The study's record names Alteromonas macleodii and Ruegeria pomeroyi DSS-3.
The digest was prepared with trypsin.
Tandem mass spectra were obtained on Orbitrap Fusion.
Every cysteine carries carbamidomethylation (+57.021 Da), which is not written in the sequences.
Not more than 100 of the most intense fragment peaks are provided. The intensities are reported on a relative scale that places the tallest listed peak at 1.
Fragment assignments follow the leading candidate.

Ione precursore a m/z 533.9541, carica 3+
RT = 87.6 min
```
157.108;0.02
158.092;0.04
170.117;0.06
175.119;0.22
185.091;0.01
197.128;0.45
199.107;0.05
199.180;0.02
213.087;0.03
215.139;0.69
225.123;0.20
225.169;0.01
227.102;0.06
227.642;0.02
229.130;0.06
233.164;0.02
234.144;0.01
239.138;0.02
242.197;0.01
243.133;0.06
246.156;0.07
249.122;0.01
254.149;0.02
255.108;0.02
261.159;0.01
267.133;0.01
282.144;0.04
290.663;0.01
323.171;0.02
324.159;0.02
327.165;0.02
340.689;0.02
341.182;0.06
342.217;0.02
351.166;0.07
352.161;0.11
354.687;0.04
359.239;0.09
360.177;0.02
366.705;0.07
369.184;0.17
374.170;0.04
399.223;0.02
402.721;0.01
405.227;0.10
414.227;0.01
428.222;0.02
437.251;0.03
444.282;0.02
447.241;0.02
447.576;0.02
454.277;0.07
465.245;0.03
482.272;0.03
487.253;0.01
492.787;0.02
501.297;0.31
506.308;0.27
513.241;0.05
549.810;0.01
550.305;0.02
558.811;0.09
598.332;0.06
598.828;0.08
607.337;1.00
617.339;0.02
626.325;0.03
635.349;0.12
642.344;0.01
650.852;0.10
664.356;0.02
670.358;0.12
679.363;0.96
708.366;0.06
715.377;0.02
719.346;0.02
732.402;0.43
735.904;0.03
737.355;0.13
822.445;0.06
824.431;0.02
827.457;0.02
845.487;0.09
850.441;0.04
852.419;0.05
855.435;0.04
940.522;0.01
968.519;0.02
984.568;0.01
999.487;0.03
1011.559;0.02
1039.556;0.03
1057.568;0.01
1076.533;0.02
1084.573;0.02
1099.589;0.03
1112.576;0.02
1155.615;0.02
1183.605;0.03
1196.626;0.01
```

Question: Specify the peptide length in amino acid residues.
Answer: Number of residues: 14.

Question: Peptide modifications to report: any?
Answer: No, there is none to report.

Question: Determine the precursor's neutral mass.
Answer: Computed: 1598.840 Da. Method: (m/z − 1.00728) × 3.

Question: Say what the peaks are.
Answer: y1 +R 175.12 | y2 +A 246.16 | y3 +I 359.24 | y4 +F 506.31 | y5 +E 635.35 | y6 +P 732.40 | y6^2 366.71 | y7 +I 845.49 | y8^2 +R 501.30 | y9^2 +D 558.81 | y10^2 +P 607.34 | y11^2 +S 650.85 | y12^2 +G 679.36 | y13^2 +I 735.90 | b2 +EI 243.13 | y1-H2O 157.11 | y1-NH3 158.09 | y2-NH3 229.13 | y3-NH3 342.22 | y5-H2O 617.34 | y6-NH3 715.38 | y8-NH3 984.57 | y8-NH3^2 492.79 | y9-NH3 1099.59 | y9-H2O^2 549.81 | y10-H2O^2 598.33 | y10-NH3^2 598.83 | y11-NH3^2 642.34 | y12-H2O^2 670.36 | b2-H2O 225.12 | b3-H2O 282.14 | b7-H2O 737.36 | b8-H2O 850.44 | b10-H2O 1076.53 | a2 215.14 | internal-SP 185.09 | internal-PE-CO 199.11 | internal-PD 213.09 | internal-PE 227.10 | internal-FI-CO 233.16 | internal-FI 261.16 | internal-PEF 374.17 | internal-PDRI 482.27 | internal-IPEF 487.25 | internal-PDRIPE 708.37

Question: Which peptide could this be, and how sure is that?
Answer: EIGSPDRIPEFIAR, very high

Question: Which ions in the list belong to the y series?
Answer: y1, y2, y3, y4, y5, y6, y7, y8, y9, y10, y11, y12 and y13.

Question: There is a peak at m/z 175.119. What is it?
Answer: The peak at m/z 175.119 is y1: the last residue (R), charge 1+.

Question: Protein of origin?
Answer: Citrate synthase (gltA, Q5LRH1, Ruegeria pomeroyi), residues 280 to 293.